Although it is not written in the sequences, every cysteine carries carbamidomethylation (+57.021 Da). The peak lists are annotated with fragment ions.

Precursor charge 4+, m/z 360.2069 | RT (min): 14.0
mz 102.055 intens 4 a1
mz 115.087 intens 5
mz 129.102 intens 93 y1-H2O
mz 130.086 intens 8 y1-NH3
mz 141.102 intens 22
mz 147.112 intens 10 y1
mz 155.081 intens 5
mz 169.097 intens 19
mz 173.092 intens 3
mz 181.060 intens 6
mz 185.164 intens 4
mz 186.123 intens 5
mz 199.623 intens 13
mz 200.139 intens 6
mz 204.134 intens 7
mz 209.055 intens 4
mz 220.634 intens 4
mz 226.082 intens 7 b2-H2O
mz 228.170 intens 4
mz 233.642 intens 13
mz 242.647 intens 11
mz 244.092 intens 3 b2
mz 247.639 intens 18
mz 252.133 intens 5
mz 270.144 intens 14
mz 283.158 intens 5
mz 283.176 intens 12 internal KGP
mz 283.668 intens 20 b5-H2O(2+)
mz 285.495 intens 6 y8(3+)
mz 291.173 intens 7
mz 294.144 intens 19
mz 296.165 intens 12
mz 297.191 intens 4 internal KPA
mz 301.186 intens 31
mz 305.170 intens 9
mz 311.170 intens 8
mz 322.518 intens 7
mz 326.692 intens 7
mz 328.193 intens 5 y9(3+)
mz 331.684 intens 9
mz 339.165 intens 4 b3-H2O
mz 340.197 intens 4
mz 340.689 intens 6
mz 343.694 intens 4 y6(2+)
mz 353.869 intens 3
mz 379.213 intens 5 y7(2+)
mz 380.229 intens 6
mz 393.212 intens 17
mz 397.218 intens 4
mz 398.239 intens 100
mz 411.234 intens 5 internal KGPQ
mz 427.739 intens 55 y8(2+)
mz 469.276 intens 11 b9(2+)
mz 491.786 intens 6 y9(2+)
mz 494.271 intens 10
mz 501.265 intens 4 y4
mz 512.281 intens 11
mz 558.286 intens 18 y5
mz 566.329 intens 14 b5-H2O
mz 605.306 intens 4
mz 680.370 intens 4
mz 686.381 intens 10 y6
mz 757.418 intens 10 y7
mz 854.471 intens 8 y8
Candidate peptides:
- ENIVKPAKGPQEK - 0.99
Formula: C63H108N18O20
Calculated monoisotopic mass: 1436.7987 Da
Precursor error: -0.2 ppm
Explained intensity: 42%
Protein match: E3 ubiquitin-protein ligase RBBP6 (RBBP6, Q7Z6E9)
Organism: Homo sapiens
Measured neutral mass: 1436.798 Da
Residues whose order the peaks leave open: E1-N2, I3-V4, P10-E12

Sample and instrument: The sample derives from Homo sapiens. Experimental condition: strain: HEK293T; material: cells. For digestion, trypsin was used. MS/MS fragmentation: HCD.